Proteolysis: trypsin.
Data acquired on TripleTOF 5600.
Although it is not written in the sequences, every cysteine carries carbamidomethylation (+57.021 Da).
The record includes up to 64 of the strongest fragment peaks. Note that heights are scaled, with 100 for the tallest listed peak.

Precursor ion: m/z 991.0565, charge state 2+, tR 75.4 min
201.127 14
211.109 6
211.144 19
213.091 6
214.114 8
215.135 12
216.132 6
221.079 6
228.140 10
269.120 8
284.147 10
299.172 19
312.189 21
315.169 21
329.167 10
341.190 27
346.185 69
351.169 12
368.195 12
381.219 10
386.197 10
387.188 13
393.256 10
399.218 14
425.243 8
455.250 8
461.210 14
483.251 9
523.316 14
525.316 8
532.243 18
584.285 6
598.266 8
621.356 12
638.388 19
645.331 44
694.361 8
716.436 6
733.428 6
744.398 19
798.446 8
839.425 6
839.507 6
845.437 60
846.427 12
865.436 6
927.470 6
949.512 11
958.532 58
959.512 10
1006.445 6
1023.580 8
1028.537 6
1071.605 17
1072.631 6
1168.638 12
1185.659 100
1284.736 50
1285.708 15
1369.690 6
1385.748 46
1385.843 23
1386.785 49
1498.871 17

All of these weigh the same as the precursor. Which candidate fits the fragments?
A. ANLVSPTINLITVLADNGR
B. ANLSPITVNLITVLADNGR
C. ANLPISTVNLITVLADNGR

ANLSPITVNLITVLADNGR, candidate B. b and y ions that find a matching peak: 11 for A, 17 for B and 13 for C.

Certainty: confident, 99%
Fragment ions: 211.144 (int. PI), 299.172 (b3), 312.189 (int. PIT), 346.185 (y3), 368.195 (b4-18), 386.197 (b4), 461.210 (y4), 483.251 (b5), 532.243 (y5), 638.388 (int. PITVNL), 645.331 (y6), 744.398 (y7), 798.446 (y15^2), 845.437 (y8), 958.532 (y9), 1023.580 (b10), 1071.605 (y10), 1168.638 (y11-17), 1185.659 (y11), 1284.736 (y12), 1385.748 (y13), 1498.871 (y14)